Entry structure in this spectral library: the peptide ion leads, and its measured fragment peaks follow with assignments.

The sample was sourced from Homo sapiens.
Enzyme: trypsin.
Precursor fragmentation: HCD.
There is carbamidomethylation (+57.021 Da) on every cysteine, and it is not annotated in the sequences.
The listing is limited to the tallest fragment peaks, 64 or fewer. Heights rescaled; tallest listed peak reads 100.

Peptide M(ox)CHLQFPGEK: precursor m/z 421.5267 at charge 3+
101.07 (17) "imm Q" / 103.05 (4) / 110.07 (16) "imm H" / 120.08 (100) "imm F" /
129.10 (32) "y1-H2O" / 130.09 (19) "y1-NH3" / 136.08 (9) / 143.12 (4) /
147.11 (23) "y1" / 155.08 (13) "int(PG)" / 157.10 (9) / 157.13 (5) /
173.13 (19) / 175.12 (10) / 185.16 (23) / 201.12 (6) /
213.16 (6) / 215.62 (27) "y4^2" / 227.10 (5) / 228.13 (6) /
240.13 (6) / 251.15 (4) "int(HL)" / 256.13 (20) / 258.14 (11) "y2-H2O" /
260.20 (7) / 272.11 (5) / 276.16 (7) "y2" / 284.12 (21) "int(PGE)" /
288.12 (10) / 290.12 (5) / 297.64 (6) / 302.13 (8) /
311.64 (13) / 333.18 (27) "y3" / 343.64 (7) "b5^2" / 353.10 (6) /
375.23 (3) / 381.13 (10) "b3-CH4SO" / 412.22 (7) "y4-H2O" / 430.23 (90) "y4" /
439.85 (3) / 445.13 (12) "b3" / 466.18 (11) / 486.29 (25) /
494.22 (12) "b8^2" / 503.29 (13) / 530.22 (5) "a4" / 539.30 (5) /
558.21 (9) "b4" / 575.24 (2) / 577.22 (6) / 577.30 (16) "y5" /
594.24 (7) / 605.25 (7) / 616.39 (8) / 622.28 (6) "b5-CH4SO" /
640.35 (16) / 658.38 (7) / 686.28 (10) "b5" / 687.41 (8) /
688.33 (5) "y6-NH3" / 729.43 (11) / 744.44 (21) / 818.44 (3) "y7"
Estimated confidence: 0.99

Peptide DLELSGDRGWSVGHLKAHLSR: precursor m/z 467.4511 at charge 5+
110.07 (6) "imm H" / 130.07 (3) / 132.74 (1) / 141.10 (2) /
156.10 (2) / 159.11 (4) "int(SV-CO)" / 164.71 (2) / 166.16 (2) /
175.12 (4) "y1" / 182.28 (2) / 183.11 (2) / 187.11 (2) "int(SV)" /
197.13 (13) / 201.12 (75) "a2" / 215.14 (14) "int(LE-CO)" / 225.13 (3) "int(LE-H2O)" /
229.12 (11) "b2" / 243.14 (4) "int(LE)" / 297.02 (2) / 321.19 (6) "y8^3" /
340.20 (3) "y9^3" / 340.54 (4) / 364.94 (5) / 375.24 (4) "y3" /
401.73 (3) / 412.76 (5) "y7^2" / 444.99 (5) / 454.98 (3) /
460.85 (3) / 473.21 (3) / 481.29 (5) "y8^2" / 495.02 (4) /
509.80 (18) "y9^2" / 512.30 (6) "y4" / 518.03 (3) / 520.24 (5) /
522.53 (16) / 522.78 (26) / 523.03 (24) / 583.33 (12) "y5" /
592.66 (17) "y16^3" / 592.99 (26) "y16^3 iso1" / 602.85 (15) "y11^2" / 615.66 (5) /
621.67 (65) "y17^3" / 622.00 (100) "y17^3 iso1" / 646.03 (3) / 659.36 (4) "y18^3" /
711.43 (12) "y6" / 749.42 (5) / 1458.62 (4)
Estimated confidence: 0.99